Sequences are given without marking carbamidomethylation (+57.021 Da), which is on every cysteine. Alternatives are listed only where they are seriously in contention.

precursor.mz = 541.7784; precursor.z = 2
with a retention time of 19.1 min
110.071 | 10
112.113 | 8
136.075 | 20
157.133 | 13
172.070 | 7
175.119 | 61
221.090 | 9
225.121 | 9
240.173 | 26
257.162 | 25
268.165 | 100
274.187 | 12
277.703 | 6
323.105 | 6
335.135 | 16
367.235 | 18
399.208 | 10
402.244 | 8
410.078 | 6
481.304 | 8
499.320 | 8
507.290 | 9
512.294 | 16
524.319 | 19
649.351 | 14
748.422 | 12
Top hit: NGYVHLHSR
P(correct): 99%
Alternatives: n/a
Mods: none
Matched intensity: 36%
Backbone bonds with an ion: 6 of 8
Protein: DNA-directed RNA polymerase subunit beta' (rpoC, Q04IK7)
Protein's organism: Streptococcus pneumoniae
Neutral mass: 1081.542 Da
Interpreted peaks: 175.119: y1, 399.208: y3, 512.294: y4, 649.351: y5, 748.422: y6, 172.070: b2, 335.135: b3, 110.071: Imm-H, 136.075: Imm-Y

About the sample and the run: Species in the dataset: Streptococcus pneumoniae TIGR4 and Streptococcus pneumoniae D39. The sample: strain: D39; genotype: wild type; material: cell lysate; extract: size-exclusion fractions 4-5, >10 kDa, SDS-PAGE band. Digestion was done with trypsin. MS used: Q Exactive HF.